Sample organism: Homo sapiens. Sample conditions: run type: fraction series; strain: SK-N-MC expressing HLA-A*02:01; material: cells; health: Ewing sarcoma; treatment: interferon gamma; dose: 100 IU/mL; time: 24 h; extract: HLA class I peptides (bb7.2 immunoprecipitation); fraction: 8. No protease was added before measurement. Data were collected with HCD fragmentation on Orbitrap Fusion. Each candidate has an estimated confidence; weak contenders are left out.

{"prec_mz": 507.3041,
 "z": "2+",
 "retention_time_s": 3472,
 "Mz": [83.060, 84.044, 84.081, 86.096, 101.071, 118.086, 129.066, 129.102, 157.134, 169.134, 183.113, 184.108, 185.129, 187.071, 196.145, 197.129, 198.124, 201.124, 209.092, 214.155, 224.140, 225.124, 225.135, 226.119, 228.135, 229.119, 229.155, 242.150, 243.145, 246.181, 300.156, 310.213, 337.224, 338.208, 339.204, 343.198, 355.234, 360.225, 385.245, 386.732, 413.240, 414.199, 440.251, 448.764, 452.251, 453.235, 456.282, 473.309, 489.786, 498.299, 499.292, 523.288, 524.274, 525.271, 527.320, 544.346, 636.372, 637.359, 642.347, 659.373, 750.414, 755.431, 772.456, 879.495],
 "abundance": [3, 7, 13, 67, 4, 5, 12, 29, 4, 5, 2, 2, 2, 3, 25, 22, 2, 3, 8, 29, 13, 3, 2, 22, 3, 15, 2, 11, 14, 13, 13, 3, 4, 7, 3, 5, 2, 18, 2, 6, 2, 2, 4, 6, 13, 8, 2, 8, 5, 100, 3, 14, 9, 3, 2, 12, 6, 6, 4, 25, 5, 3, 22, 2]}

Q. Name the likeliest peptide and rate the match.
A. QIIDAINKV
Match probability: 99%
Lower-ranked matches: none

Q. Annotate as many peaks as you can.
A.
- 498.299: precursor-H2O++
- 86.096: imm. L/I
- 214.155: a2+
- 659.373: y6+
- 772.456: y7+
- 360.225: y3+
- 229.119: internal-ID
- 523.288: b5-H2O+
- 243.145: internal-NK
- 84.081: imm. K-NH3
- 452.251: b4-H2O+
- 224.140: b2-H2O+
- 300.156: internal-IDA
- 246.181: y2+
- 544.346: y5+
- 242.150: b2+
- 524.274: b5-NH3+
- 453.235: b4-NH3+
- 473.309: y4+
- 84.044: imm. Q-NH3
- 338.208: b3-NH3+
- 636.372: b6-H2O+
- 448.764: b8++
- 637.359: b6-NH3+
- 386.732: y7++
- 343.198: y3-NH3+
- 750.414: b7-H2O+
- 118.086: y1+
- 101.071: a1+
- 642.347: y6-NH3+
- 440.251: b8-NH3++
- 337.224: b3-H2O+
- 157.134: internal-AI-CO
- 225.124: b2-NH3+
- 755.431: y7-NH3+
- 187.071: internal-DA
- 228.135: internal-IN
- 201.124: internal-ID-CO
- 879.495: b8-NH3+
- 229.155: y2-NH3+
- 414.199: internal-DAIN
- 413.240: internal-IIDA
- 456.282: y4-NH3+
- 355.234: b3+
- 527.320: y5-NH3+
- 185.129: internal-AI

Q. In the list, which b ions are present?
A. b2, b3 and b8.